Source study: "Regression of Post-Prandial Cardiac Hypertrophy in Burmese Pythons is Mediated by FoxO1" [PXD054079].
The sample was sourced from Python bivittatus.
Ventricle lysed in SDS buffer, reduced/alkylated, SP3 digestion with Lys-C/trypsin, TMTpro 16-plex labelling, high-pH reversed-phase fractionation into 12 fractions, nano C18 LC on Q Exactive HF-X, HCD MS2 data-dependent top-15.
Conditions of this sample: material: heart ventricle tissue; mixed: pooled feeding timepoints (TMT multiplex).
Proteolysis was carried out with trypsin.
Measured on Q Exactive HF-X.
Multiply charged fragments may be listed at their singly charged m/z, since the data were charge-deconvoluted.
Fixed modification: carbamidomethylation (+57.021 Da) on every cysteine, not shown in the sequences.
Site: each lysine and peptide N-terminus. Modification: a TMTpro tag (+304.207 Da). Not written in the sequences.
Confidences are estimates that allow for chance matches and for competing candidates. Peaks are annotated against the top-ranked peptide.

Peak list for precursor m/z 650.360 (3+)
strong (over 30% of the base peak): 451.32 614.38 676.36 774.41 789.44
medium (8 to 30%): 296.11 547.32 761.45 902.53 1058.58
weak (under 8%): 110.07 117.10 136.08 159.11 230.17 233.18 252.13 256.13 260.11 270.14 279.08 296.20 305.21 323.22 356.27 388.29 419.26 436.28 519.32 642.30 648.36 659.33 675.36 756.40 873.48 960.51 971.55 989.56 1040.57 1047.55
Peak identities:
m/z 451.32: y1
m/z 614.38: y2
m/z 774.41: y3
m/z 873.48: y4
m/z 960.51: y5
m/z 1047.55: y6
m/z 419.26: b1
m/z 547.32: b2
m/z 676.36: b3
m/z 789.44: b4
m/z 902.53: b5
m/z 989.56: b6
m/z 756.40: y3-H2O
m/z 659.33: b3-NH3
m/z 971.55: b6-H2O
m/z 1058.58: b7-H2O
m/z 519.32: a2
m/z 648.36: a3
m/z 761.45: a4
m/z 260.11: int VC
m/z 136.08: imm Y
m/z 305.21: intact tag
Likeliest peptide: NQEIISSVCYK (0.99)
PTMs: only the fixed ones
Elemental formula: C73[13C]14H143N17[15N]4O26S
Calculated mass: 1948.0585 Da
Protein: Nebulette isoform X1 (NEBL, A0A9F2NVJ8)
Residues: 683-693
Precursor neutral mass: 1948.058 Da